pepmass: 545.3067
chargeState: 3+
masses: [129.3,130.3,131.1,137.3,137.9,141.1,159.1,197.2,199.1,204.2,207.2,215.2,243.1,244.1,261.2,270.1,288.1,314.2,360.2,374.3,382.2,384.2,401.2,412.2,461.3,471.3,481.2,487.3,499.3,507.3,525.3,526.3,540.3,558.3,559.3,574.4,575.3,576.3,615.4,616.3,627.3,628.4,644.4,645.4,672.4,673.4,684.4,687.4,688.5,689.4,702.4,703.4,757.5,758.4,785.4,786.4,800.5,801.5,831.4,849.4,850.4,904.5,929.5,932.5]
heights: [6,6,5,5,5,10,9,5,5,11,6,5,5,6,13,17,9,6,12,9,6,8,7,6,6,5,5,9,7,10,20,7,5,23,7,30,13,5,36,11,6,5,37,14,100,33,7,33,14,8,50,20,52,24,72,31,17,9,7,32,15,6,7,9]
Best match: RPIASFIFSGPTGVGK
Confidence in the match: very likely, 90%
Next best: RPIASFIFSGPTVGGK (long shot, 5%)
The peaks leave doubt about the order of one residue pair.
Chemical formula: C76H120N20O20 | Monoisotopic mass: 1632.8988 Da | Matched intensity: 62% | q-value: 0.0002 | Protein: ATPase AAA-2 (Tery_3380, Q10Z43) | Taxon: Trichodesmium erythraeum | Precursor neutral mass: 1632.898 Da | Stretches of unproven order: R1-S5, G13-V14, G15-K16
Interpreted peaks for the first candidate: y2 204.2, y4 360.2, y5 461.3, b5-18 507.3, b5 525.3, b5 isotope 526.3, y6-18 540.3, y6 558.3, y6 isotope 559.3, y7 615.4, y7 isotope 616.3, a6 644.4, b6 672.4, b6 isotope 673.4, y8-18 684.4, y8 702.4, y8 isotope 703.4, a7 757.5, b7 785.4, b7 isotope 786.4, y9-18 831.4, y9 849.4, y9 isotope 850.4, b8 932.5

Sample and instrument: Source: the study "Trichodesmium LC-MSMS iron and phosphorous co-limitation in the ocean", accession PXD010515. The analysed material came from Trichodesmium erythraeum IMS101. Digest: trypsin. The instrument in this experiment was Orbitrap Fusion. Fragment m/z values are accurate only to about 0.5.